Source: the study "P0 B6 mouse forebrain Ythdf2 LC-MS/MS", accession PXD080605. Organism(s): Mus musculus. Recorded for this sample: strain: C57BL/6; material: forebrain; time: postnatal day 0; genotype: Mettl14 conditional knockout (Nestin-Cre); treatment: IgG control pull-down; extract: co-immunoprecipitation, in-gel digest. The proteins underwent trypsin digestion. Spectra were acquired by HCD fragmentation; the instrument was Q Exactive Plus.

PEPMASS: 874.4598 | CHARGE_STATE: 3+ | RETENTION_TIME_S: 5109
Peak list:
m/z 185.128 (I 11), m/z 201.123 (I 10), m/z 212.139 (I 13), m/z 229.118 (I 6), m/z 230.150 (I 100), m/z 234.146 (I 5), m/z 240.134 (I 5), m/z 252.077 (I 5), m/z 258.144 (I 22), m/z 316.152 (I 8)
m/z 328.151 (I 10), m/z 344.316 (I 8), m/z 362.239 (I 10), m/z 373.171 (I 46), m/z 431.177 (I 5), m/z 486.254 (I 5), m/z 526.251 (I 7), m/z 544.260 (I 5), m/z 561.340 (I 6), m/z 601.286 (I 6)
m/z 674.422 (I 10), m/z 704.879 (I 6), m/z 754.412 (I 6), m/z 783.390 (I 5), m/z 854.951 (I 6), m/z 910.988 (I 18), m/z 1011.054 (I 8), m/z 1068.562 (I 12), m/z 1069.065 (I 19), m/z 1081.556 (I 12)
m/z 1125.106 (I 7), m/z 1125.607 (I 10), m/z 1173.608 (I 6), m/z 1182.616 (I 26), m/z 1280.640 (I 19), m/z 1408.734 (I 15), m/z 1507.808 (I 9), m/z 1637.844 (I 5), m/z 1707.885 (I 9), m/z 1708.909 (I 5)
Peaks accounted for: 234.146 y2+ | 362.239 y3+ | 561.340 y5+ | 674.422 y6+ | 1081.556 y9+ | 1280.640 y11+ | 1408.734 y12+ | 704.879 y12++ | 1507.808 y13+ | 754.412 y13++ | 1707.885 y15+ | 910.988 y16++ | 1011.054 y18++ | 1068.562 y19++ | 1125.106 y20++ | 1182.616 y21++ | 258.144 b2+ | 373.171 b3+ | 486.254 b4+ | 601.286 b5+ | 1173.608 y21-H2O++ | 240.134 b2-H2O+ | 783.390 b7-H2O+ | 230.150 a2+ | 185.128 internal-IA | 201.123 internal-SI | 229.118 internal-LD | 316.152 internal-LDS | 431.177 internal-DLDS | 1069.065 y19++ isotope | 1125.607 y20++ isotope
Match: [+57.0215]-SLDLDSIIAEVKAQYEDIAQKSK, probability 0.75